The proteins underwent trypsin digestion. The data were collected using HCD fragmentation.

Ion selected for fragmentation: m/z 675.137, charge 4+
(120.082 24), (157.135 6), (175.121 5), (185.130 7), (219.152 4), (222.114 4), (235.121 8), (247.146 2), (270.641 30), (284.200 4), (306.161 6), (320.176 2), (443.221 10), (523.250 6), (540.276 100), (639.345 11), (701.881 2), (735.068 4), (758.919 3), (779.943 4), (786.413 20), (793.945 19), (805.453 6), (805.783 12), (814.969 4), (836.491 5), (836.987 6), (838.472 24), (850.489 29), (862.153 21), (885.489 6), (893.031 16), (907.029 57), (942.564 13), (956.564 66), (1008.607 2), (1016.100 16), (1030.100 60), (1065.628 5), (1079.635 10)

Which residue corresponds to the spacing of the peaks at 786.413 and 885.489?
gap=99.076; residue=valine (V); residue mass=99.068

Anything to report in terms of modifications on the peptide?
No, none to report.

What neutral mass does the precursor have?
The calculation (m/z − 1.00728) × 4 returns 2696.519 Da.

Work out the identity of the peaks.
175.121 → y1
306.161 → y2
443.221 → y3
222.114 → y3²⁺
540.276 → y4
270.641 → y4²⁺
639.345 → y5
320.176 → y5²⁺
786.413 → y6
885.489 → y7
805.453 → y19³⁺
838.472 → y20³⁺
862.153 → y21³⁺
185.130 → b2
284.200 → b3
793.945 → b13²⁺
850.489 → b14²⁺
907.029 → b15²⁺
956.564 → b16²⁺
1030.100 → b17²⁺
1079.635 → b18²⁺
523.250 → y4-NH3
157.135 → a2
219.152 → internal VF-CO
235.121 → internal PH
247.146 → internal VF
120.082 → imm(F)
805.783 → y19³⁺ isotope

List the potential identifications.
LAVLVPFRERFEELLVFVPHMR (prob. 0.99)

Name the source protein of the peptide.
Beta-1,4-galactosyltransferase 7 (B4GALT7, Q9UBV7), residues 95 to 116.

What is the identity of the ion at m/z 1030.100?
The signal at m/z 1030.100 corresponds to b17²⁺, namely the first 17 residues (LAVLVPFRERFEELLVF), charge 2+.

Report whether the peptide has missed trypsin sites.
2, namely after R8 and R10.

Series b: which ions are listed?
b2, b3, b13, b14, b15, b16, b17 and b18.